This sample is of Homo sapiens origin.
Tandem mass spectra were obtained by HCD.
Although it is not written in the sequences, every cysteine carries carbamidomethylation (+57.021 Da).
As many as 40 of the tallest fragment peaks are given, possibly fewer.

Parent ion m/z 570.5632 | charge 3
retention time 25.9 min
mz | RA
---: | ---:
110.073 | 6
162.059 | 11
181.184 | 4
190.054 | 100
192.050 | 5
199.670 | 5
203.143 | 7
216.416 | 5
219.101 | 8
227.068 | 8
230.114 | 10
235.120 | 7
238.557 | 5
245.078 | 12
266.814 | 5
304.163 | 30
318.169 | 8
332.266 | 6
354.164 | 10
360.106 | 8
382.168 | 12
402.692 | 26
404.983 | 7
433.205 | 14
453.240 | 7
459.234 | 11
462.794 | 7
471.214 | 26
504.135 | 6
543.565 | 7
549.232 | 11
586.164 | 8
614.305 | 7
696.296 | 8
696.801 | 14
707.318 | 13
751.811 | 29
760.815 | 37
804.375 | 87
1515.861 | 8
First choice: (ac)-M(ox)EDEDDLPHHEER (0.99)
Molecular formula: C68H100N20O30S
Theoretical neutral mass: 1708.6635 Da
Precursor mass error: +2.5 ppm
Bonds covered: 7 of 12
Organism: Homo sapiens
Residues whose order the peaks leave open: D3-D6, E12-R13
Annotation:
| m/z | ion |
|---|---|
| 110.073 | imm H |
| 162.059 | a1+ |
| 190.054 | b1+ |
| 227.068 | internal ED-H2O |
| 235.120 | internal PH |
| 245.078 | internal ED |
| 304.163 | y2+ |
| 354.164 | y5++ |
| 360.106 | internal DED |
| 402.692 | y6++ |
| 433.205 | y3+ |
| 459.234 | y7++ |
| 549.232 | precursor-CH4SO+++ |
| 696.296 | y11++ |
| 696.801 | y11++ iso1 |
| 707.318 | y5+ |
| 751.811 | y12-H2O++ |
| 760.815 | y12++ |
| 804.375 | y6+ |